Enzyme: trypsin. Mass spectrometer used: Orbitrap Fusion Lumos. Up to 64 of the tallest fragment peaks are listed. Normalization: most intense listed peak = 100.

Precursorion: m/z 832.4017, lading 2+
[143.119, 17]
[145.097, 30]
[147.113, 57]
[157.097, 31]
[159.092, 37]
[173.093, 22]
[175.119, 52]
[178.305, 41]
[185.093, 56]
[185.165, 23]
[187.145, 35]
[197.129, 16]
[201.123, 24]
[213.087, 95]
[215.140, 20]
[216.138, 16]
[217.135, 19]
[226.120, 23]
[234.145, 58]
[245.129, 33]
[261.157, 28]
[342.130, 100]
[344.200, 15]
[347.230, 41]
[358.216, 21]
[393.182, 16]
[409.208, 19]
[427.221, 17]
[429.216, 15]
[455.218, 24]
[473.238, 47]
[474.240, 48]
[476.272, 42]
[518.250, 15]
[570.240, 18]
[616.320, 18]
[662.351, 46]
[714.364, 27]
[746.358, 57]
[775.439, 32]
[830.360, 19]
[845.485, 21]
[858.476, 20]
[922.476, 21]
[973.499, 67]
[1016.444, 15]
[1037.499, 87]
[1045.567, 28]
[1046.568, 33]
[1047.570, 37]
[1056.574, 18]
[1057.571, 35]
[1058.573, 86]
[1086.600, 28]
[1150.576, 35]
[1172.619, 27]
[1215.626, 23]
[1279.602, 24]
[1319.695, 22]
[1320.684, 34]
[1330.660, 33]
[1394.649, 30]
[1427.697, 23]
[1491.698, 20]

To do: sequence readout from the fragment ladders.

The neutral mass is 1662.789 Da for the 2+ precursor at m/z 832.4017.

y series read C-terminus first; origin at water plus a proton (19.018):
y1 147.113: +128.095 = K
y2 234.145: +87.032 = S
y3 347.230: +113.085 = L/I
y4 476.272: +129.042 = E
y5 662.351: +186.079 = W
y6 775.439: +113.088 = L/I
y7 922.476: +147.037 = M(+15.99)
y8 1037.499: +115.023 = D
y9 1150.576: +113.077 = L/I
y11 1394.649: +244.073 = a gap that could be D + E, or M(+15.99) + P
y12 1491.698: +97.049 = P
Final y -> MH+: 172.10 = a gap that could be A + T

Together the steps give {172.10}P{244.073}LDM(ox)LWELSK, with each open stretch written as its mass. L is written for L/I.

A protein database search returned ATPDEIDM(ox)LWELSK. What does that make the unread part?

- AT: calculated 172.085, observed 172.10
- DE: calculated 244.070, observed 244.073
Whole peptide: calculated 1662.781 Da, measured 1662.789.

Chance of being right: 0.99
Annotation:
145.097 a2
147.113 y1
159.092 W immonium
173.093 b2
216.138 y2-H2O
234.145 y2
342.130 int PDE
347.230 y3
429.216 int LWE
455.218 int PDEI
476.272 y4
570.240 int PDEID
662.351 y5
746.358 y12(2+)
775.439 y6
858.476 y7-CH4SO
922.476 y7
973.499 y8-CH4SO
1037.499 y8
1150.576 y9
1215.626 y10-CH4SO
1330.660 y11-CH4SO
1394.649 y11
1491.698 y12